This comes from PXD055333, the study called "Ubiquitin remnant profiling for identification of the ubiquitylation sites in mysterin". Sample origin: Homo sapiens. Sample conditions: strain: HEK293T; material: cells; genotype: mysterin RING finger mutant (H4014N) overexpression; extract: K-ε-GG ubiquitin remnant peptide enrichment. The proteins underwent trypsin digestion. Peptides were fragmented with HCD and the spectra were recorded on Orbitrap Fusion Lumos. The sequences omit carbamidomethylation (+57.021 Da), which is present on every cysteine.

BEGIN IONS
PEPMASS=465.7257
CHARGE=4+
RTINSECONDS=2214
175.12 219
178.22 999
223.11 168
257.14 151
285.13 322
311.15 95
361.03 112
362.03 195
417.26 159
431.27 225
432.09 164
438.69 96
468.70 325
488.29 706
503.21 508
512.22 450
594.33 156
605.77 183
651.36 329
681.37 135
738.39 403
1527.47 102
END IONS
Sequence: FHAQHEGESVSYAK[GG]R
Assignment confidence: 0.99
Modified residues: a diglycine remnant of ubiquitin on K14
Monoisotopic mass: 1858.8711 Da
Precursor mass error: +1.4 ppm
Observed mass: 1858.874 Da
Order not shown by the fragments: F1-H2, A3-H5, E6-E8
Annotated peaks:
- 175.12: y1
- 257.14: a2
- 285.13: b2
- 311.15: b5 2+
- 417.26: y2
- 468.70: b8 2+
- 488.29: y3
- 503.21: b9-H2O 2+
- 512.22: b9 2+
- 651.36: y4
- 738.39: y5